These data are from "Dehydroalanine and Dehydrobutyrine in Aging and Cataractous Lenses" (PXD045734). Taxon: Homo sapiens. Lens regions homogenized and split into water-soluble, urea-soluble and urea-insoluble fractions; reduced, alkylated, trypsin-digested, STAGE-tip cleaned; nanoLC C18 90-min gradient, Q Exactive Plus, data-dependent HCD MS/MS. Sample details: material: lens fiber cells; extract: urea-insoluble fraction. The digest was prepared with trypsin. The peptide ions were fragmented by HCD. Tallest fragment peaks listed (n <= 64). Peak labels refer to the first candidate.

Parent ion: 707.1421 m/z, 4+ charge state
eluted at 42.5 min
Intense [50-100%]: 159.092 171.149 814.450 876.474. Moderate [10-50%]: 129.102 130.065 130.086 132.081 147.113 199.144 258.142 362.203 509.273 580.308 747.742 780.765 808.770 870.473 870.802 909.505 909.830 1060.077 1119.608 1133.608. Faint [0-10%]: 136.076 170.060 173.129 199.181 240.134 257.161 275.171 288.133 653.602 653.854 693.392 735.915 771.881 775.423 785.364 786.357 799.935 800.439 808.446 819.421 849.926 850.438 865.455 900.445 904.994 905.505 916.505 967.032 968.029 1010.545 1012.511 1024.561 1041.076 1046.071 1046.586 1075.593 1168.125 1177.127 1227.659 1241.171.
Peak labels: 147.113 (y1 +K), 275.171 (y2 +Q), 362.203 (y3 +S), 509.273 (y4 +F), 580.308 (y5 +A), 693.392 (y6 +L), 799.935 (y13++), 747.742 (y18+++), 780.765 (y19+++ +V), 814.450 (y20+++ +T), 876.474 (y21+++ +W), 909.505 (y22+++ +V), 199.144 (b2 +VV), 1010.545 (b16++), 129.102 (y1-H2O), 130.086 (y1-NH3), 257.161 (y2-H2O), 258.142 (y2-NH3), 171.149 (a2), 288.133 (int(WT)), 159.092 (immonium W), 800.439 (y13++ M+1)
Hits: {"VVWTVFREPIQLHREQ(+0.98)ILAFSQK": "75%", "VVWTVFREPIQ(+0.98)LHREQILAFSQK": "20%"}
Organism: Homo sapiens